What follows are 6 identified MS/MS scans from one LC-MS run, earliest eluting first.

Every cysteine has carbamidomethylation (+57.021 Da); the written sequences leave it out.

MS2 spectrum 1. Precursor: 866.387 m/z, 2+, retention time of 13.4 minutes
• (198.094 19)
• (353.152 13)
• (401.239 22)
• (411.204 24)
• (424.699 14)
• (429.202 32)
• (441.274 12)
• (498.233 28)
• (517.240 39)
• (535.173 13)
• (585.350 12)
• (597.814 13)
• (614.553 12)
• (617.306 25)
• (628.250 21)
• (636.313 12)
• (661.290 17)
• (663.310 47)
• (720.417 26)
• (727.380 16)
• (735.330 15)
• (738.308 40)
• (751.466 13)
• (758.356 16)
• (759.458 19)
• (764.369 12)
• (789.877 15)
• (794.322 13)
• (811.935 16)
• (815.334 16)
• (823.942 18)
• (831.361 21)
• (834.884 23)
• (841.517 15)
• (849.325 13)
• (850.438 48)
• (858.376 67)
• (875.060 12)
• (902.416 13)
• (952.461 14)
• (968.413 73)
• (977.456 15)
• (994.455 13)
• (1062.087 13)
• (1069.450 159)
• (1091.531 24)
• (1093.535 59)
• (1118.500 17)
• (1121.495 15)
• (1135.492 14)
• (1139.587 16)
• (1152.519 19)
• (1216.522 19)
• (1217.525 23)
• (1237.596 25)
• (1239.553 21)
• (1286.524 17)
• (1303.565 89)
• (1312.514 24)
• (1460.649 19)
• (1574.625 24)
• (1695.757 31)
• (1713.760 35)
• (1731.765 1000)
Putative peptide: ASNGVSFTTEGDM[Oxidation]ASNK (strong, 90%)
Peaks accounted for: b5-18 at 411.204, b5 at 429.202, b6-18 at 498.233, b7 at 663.310, y7 at 738.308, b8 at 764.369, y8-18 at 849.325, y9 at 968.413, b10 at 994.455, y10 at 1069.450, y11-64 at 1152.519, y11 at 1216.522, y11+i at 1217.525, y12-64 at 1239.553, y12-17 at 1286.524, y12 at 1303.565, parent at 1731.765

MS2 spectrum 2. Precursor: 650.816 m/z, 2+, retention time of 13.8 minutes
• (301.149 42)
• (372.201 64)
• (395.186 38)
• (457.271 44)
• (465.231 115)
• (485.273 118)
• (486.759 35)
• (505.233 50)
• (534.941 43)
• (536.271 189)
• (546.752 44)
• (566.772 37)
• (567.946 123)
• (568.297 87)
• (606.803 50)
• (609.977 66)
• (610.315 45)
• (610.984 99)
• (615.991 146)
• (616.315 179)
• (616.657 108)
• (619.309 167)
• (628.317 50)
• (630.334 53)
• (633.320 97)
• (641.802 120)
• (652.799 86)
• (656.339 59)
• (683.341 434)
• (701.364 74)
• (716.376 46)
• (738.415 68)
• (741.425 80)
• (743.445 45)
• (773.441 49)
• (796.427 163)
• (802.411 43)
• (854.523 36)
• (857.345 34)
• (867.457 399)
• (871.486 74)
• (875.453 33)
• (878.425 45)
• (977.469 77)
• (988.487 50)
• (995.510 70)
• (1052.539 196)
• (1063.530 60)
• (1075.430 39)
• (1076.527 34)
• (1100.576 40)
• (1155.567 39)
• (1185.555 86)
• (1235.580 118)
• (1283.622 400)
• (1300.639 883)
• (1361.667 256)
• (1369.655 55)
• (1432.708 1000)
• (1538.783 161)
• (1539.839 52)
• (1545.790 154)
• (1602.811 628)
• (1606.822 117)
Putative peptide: M[Oxidation]TGQALFASSGSK (very strong, 99%)
Peaks accounted for: y5 at 465.231, y6 at 536.271, y12-18^2 at 568.297, parent-18^2 at 641.802, y7 at 683.341, b7-64 at 701.364, y8 at 796.427, y9 at 867.457, y10 at 995.510, y11 at 1052.539

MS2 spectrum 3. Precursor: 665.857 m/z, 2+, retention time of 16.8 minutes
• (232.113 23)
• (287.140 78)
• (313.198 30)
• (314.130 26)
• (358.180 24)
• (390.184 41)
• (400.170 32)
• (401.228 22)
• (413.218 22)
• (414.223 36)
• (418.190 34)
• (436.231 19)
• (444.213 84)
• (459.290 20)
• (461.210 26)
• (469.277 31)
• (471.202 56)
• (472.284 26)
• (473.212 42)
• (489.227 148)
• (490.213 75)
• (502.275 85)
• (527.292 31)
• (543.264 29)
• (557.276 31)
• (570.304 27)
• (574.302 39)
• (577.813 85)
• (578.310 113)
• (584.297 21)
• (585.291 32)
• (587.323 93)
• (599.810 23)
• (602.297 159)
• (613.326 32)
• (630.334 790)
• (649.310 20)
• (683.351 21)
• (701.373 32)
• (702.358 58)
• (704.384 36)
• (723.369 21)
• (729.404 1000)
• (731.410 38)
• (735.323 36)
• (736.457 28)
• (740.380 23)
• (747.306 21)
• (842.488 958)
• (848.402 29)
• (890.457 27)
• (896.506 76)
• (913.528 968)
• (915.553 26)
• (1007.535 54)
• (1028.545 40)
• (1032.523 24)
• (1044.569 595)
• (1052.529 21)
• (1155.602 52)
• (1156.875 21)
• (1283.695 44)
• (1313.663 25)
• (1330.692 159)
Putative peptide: SAQMALVQNNVR (very strong, 99%)
Peaks accounted for: b3 at 287.140, b4-18 at 400.170, b5-18 at 471.202, y4 at 502.275, a6 at 574.302, y10-17^2 at 578.310, b6 at 602.297, y5 at 630.334, b7-18 at 683.351, b7 at 701.373, y6 at 729.404, y7 at 842.488, y8-17 at 896.506, y8 at 913.528, y9 at 1044.569, y10-17 at 1155.602, parent at 1330.692

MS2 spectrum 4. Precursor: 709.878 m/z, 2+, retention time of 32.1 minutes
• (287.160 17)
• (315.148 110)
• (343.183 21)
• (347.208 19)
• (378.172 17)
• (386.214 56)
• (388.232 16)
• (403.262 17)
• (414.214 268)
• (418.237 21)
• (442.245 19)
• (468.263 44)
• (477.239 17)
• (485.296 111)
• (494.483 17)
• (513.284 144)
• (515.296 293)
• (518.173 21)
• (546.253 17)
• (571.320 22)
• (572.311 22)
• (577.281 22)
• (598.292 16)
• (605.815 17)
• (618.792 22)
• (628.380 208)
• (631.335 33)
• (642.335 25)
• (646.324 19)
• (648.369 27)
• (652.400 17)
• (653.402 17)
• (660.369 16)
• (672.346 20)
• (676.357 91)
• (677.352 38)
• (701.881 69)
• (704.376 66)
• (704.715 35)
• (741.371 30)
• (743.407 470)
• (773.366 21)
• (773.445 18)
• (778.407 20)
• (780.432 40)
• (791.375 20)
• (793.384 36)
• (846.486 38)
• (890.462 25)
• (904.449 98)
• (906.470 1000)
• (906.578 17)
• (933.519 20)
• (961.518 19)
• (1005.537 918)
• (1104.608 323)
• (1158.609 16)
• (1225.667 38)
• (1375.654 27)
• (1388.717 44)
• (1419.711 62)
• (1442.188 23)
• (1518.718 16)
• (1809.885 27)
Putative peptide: AGWVVYDLPATAR (very strong, 99%)
Peaks accounted for: b3 at 315.148, y3 at 347.208, b4 at 414.214, y4 at 418.237, int(GWVV) at 442.245, int(VVYD) at 477.239, b5 at 513.284, y5 at 515.296, y6 at 628.380, y7 at 743.407, b7-18 at 773.366, b7 at 791.375, b8 at 904.449, y8 at 906.470, y9 at 1005.537, y10 at 1104.608

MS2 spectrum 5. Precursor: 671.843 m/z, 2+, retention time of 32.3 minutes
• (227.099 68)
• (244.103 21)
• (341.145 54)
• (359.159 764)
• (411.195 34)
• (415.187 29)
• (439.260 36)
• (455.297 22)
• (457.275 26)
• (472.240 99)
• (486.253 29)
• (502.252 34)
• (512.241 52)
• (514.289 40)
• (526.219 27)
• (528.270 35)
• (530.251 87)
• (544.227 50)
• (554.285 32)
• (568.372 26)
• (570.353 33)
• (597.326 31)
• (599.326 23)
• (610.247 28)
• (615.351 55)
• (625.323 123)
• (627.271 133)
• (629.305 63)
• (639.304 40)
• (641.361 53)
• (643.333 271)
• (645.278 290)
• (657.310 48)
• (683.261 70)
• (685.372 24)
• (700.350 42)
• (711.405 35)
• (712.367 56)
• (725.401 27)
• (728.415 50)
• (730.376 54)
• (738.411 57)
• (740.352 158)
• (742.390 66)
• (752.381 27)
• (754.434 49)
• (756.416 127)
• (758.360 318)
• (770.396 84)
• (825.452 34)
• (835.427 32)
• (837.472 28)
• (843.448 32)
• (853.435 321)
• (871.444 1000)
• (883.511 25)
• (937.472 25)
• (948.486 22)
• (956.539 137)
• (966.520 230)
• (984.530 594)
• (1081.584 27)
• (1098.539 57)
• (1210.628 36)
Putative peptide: LITEGELDIPEN (very strong, 99%)
Peaks accounted for: y3-18 at 341.145, y3 at 359.159, int(GELD) at 415.187, b4-18 at 439.260, y4 at 472.240, b5 at 514.289, b6-18 at 625.323, b6 at 643.333, y6 at 700.350, b7-18 at 738.411, b7 at 756.416, a8 at 843.448, b8-18 at 853.435, b8 at 871.444, a9 at 956.539, b9-18 at 966.520, b9 at 984.530, b10 at 1081.584, b11 at 1210.628

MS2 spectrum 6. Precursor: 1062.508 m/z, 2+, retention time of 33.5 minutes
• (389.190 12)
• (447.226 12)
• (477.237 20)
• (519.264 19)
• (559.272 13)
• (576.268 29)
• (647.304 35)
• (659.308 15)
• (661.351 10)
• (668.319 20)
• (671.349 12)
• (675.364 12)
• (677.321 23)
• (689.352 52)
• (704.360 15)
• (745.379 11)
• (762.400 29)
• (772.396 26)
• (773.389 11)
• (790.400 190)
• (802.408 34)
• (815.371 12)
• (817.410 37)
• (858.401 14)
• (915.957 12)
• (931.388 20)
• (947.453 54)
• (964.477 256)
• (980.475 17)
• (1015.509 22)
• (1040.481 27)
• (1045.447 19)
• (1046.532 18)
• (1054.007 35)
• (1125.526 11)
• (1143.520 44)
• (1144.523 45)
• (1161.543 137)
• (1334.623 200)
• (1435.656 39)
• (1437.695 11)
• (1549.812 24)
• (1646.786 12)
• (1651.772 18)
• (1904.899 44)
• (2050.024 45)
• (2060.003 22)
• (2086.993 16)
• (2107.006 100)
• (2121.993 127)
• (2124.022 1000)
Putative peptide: AFLDELTPQEYGIEQQDK (strong, 90%)
Peaks accounted for: b4 at 447.226, b5 at 576.268, y5 at 647.304, y11-17^2 at 659.308, b6-18 at 671.349, b6 at 689.352, a7 at 762.400, b7-18 at 772.396, b7 at 790.400, y7 at 817.410, y8 at 980.475, b9 at 1015.509, parent-17^2 at 1054.007, y11 at 1334.623, y12 at 1435.656, parent at 2124.022

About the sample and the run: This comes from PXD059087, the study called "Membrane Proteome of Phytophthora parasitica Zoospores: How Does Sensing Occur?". The sample under study is from Phytophthora nicotianae. The sample: material: zoospore flagella membrane fraction; time: zoospore stage; medium: V8 liquid medium, then 2% water agar for 7 days, zoospores released in water; extract: membrane-enriched (Mem-PER), SDS-PAGE gel band in-gel tryptic digest. Proteolysis was carried out with trypsin. Measured on timsTOF Pro.